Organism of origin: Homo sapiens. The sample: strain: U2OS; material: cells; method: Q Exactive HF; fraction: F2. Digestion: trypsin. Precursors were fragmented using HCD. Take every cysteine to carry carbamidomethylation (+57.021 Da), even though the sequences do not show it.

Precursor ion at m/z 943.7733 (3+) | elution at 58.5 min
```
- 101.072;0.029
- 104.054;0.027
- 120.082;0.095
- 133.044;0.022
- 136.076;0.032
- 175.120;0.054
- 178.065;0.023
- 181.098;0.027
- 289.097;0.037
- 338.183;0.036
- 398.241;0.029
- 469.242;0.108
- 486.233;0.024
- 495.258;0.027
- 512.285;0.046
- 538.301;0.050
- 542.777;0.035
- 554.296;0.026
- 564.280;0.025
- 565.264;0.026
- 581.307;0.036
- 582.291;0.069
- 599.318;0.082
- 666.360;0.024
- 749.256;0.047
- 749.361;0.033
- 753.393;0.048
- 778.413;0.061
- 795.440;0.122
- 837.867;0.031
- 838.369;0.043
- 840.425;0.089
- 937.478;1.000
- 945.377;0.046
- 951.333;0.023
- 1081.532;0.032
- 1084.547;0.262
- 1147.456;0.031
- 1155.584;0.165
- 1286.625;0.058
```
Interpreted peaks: {"y1": 175.120, "y2": 338.183, "y4": 538.301, "y5": 666.360, "y6": 753.393, "y7": 840.425, "y8": 937.478, "y8++": 469.242, "y9": 1084.547, "y9++": 542.777, "y10": 1155.584, "y11": 1286.625, "b4": 398.241, "b5": 512.285, "b6": 599.318, "b8": 795.440, "b11": 1081.532, "b5-NH3": 495.258, "b6-H2O": 581.307, "b6-NH3": 582.291, "b8-NH3": 778.413, "int(CQ)": 289.097, "immonium Q": 101.072, "immonium M": 104.054, "immonium F": 120.082, "immonium C(cam)": 133.044, "immonium Y": 136.076}
ID: IGLNNSPVN[Deamidated]GNSSCQMAFPSSQSLYR (prob. 70%); IGLNNSPVNGN[Deamidated]SSCQMAFPSSQSLYR (prob. 30%)
These differ only in where the modification sits.
Source protein: Forkhead box protein C1 (FOXC1, Q12948) | Location: 516-541 | Observed mass: 2828.298 Da